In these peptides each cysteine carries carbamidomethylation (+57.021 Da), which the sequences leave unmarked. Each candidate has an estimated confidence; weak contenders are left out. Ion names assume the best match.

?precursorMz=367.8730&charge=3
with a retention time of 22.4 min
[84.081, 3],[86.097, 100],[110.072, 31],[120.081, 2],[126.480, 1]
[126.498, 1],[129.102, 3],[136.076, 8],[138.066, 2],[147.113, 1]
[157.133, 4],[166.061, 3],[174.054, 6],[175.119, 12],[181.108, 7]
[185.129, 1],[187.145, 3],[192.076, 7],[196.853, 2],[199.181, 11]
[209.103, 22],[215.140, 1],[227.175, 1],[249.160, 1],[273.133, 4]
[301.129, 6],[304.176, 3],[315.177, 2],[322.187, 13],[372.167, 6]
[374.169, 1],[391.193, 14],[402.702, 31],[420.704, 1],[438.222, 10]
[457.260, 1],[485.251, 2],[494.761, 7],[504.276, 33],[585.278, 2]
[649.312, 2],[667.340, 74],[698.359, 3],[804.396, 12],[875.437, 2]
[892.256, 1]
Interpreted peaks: y_1 +R (175.119), y_3 +SE (391.193), y_4 +L (504.276), y_5 +Y (667.340), y_6 +H (804.396), y_6 2+ (402.702), y_7 +A (875.437), y_7 2+ (438.222), y_8 2+ +L (494.761), b_2 +IL (227.175), y_3-NH3 (374.169), a_2 (199.181), internal LA-CO (157.133), internal AH-CO (181.108), internal LA (185.129), internal AH (209.103), internal HY-CO (273.133), internal HY (301.129), internal LAH (322.187), internal AHY (372.167), internal LAHY (485.251), Imm-L/I (86.097), Imm-H (110.072), Imm-Y (136.076)
Sequences that fit:
1) ILAHYLSER (confidence 0.99)
Elemental formula: C50H80N14O14
Mass error: -0.6 ppm
Share of listed intensity explained: 89%
Cleavages seen: 7 of 8
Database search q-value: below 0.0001
Observed mass: 1100.597 Da
Order not shown by the fragments: S7-E8

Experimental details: The biological source of the sample is Sordaria macrospora. Experimental condition: strain: R19027 (wild type); genotype: wild type; genome: PRJNA391581; material: mycelium; time: 7 days; medium: BMM liquid medium; method: trypsin digestion, pH 8. The protein sample was treated with trypsin for digestion.